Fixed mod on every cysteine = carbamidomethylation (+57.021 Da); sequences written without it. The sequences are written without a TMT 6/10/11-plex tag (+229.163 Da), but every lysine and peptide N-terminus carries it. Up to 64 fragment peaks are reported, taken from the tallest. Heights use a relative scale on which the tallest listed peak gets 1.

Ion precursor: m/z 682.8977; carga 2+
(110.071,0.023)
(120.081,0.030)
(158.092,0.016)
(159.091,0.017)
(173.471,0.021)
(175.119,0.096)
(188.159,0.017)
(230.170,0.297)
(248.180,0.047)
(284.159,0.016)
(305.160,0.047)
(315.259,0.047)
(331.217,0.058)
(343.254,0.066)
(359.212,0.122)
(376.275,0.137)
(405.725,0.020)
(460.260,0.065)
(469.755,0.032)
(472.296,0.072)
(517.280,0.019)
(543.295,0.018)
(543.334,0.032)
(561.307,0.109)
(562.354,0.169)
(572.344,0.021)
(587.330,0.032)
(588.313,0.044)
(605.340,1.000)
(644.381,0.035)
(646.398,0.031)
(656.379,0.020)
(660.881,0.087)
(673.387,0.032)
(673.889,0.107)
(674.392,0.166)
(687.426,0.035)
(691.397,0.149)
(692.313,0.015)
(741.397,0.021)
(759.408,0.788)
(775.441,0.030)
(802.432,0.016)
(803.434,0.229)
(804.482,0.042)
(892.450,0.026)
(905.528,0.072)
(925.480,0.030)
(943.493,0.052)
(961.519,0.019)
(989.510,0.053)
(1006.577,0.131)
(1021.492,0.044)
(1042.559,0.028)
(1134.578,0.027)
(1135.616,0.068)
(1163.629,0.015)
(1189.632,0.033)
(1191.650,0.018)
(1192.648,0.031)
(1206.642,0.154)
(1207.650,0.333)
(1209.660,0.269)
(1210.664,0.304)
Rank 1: ETTIEWK
Match confidence: 90%
Competing matches: nothing close
Modified residues: only the fixed ones
Calculated monoisotopic mass: 1363.7753 Da
Explained intensity: 33%
Taxon: Chaetomium thermophilum
Order not fixed by the main ion series: none
Fragment assignments:
imm. W	159.091
whole tag	230.170
a1	331.217
b1	359.212
y1	376.275
b2	460.260
b3-H2O	543.295
b3	561.307
y2	562.354
a4	646.398
b4-H2O	656.379
y3-H2O	673.387
prec-H2O++	673.889
b4	674.392
y3	691.397
a5	775.441
b5	803.434
y4	804.482
y5	905.528
a6	961.519
b6	989.510
y6	1006.577

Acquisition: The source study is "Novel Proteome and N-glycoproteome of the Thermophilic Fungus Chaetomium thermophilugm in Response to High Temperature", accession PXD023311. Species: Thermochaetoides thermophila. Conditions of this sample: strain: CGMCC 3.17990; material: mycelium; medium: CCM medium; time: 3 days growth; temperature: 30, 50 and 55 °C mixed in one TMT set; fraction: 15. Proteins were cut into peptides with trypsin. Instrument = Q Exactive Plus; fragmentation = HCD.